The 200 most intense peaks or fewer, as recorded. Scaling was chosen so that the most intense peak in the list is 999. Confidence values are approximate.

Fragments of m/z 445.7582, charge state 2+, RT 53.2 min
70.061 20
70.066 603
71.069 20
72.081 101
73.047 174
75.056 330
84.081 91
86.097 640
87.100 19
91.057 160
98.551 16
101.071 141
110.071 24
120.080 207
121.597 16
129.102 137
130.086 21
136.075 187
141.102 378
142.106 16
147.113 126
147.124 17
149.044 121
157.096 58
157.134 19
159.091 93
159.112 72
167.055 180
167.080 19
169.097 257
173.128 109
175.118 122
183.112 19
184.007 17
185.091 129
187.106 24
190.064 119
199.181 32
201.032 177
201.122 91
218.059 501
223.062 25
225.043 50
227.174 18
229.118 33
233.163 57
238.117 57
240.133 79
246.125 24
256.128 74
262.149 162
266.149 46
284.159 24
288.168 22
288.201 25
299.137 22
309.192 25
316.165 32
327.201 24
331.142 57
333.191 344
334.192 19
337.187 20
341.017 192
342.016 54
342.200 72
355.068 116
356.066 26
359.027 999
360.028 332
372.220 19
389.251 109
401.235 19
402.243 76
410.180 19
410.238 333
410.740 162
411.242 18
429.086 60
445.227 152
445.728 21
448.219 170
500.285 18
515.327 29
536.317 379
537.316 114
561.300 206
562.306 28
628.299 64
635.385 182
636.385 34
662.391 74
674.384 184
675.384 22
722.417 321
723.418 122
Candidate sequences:
* APSVFTLR, confident
Modifications: none
Elemental formula: C41H67N11O11
Bonds covered: 7 of 7
Protein match: Small ribosomal subunit protein eS1 (100115751, A0A7M7LJ09)
Position in protein: 35-42
Organism: Nasonia vitripennis
Neutral mass: 889.502 Da
Residues whose order the peaks leave open: none
Interpreted peaks:
mz,ion
175.118,y1 +R
288.201,y2 +L
389.251,y3 +T
536.317,y4 +F
635.385,y5 +V
722.417,y6 +S
410.238,y7(2+) +P
169.097,b2 +AP
256.128,b3 +S
372.220,y3-17
309.192,y5-18(2+)
401.235,y7-18(2+)
238.117,b3-18
337.187,b4-18
141.102,a2
266.149,internal-PSV-18
284.159,internal-PSV
70.066,immonium P
72.081,immonium V
86.097,immonium L/I
120.080,immonium F
71.069,immonium P iso1
87.100,immonium L/I iso1
142.106,a2 iso1
410.740,y7(2+) iso1
411.242,y7(2+) iso2
537.316,y4 iso1
636.385,y5 iso1
723.418,y6 iso1
Probable second peptide in the scan: GC(cam)IIDWK (2+), giving y1 147.113, b2 218.059, b3 331.142, y2 333.191, y3 448.219, y4 561.300, y5 674.384

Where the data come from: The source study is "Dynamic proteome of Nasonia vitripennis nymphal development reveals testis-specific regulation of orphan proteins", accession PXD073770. organism=Nasonia vitripennis. Peptides were produced with trypsin as the protease. Data acquired on Q Exactive HF.